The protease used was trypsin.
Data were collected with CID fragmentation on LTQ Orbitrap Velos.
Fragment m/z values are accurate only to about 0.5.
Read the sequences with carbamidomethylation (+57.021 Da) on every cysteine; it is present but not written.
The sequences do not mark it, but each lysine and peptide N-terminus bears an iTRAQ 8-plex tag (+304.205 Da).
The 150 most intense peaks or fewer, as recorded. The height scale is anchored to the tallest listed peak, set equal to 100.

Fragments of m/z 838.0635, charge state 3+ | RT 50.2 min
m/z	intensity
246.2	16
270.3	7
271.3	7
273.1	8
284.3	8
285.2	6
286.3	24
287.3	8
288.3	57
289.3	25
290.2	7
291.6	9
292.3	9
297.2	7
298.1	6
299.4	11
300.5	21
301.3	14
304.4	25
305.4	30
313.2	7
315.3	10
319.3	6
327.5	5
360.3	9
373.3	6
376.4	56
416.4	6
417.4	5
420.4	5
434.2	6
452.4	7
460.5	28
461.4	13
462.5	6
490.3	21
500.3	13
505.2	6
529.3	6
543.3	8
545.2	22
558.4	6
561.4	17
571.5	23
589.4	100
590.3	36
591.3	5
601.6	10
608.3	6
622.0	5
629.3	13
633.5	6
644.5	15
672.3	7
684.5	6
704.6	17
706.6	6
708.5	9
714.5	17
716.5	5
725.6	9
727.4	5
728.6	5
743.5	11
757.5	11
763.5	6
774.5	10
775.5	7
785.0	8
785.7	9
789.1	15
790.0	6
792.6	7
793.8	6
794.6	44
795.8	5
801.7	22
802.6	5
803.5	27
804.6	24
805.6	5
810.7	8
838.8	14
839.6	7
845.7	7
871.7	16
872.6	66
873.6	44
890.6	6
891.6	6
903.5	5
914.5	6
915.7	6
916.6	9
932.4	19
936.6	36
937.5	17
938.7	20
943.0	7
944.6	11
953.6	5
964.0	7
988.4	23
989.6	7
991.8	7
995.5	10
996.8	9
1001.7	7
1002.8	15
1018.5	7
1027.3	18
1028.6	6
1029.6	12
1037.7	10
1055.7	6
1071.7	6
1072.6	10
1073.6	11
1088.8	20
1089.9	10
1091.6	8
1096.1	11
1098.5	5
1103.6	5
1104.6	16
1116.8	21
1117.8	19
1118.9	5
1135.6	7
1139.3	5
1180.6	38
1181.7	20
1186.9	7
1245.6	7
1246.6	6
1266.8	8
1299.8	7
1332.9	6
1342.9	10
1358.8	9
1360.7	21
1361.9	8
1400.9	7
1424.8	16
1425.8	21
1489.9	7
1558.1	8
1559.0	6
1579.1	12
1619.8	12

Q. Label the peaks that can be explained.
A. 589.4: y5, 288.3: y2, 376.4: b1, 1180.6: b8, 590.3: y5 isotope, 936.6: b6, 460.5: y4, 803.5: y7, 490.3: b2, 1181.7: b8 isotope, 1027.3: b15++, 937.5: b6 isotope, 561.4: b3, 1424.8: b10, 789.1: y13++, 708.5: b4, 543.3: b3-H2O

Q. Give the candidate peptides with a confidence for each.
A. ANAM[+15.9949]LDEDEDERVDETALR, probability 0.99

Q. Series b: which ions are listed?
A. b1, b2, b3, b4, b6, b8, b10 and b15.

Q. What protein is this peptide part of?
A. Ubiquitin-associated domain-containing protein 1 (Ubac1, Q5XIR9, Rattus norvegicus), residues 180 to 198.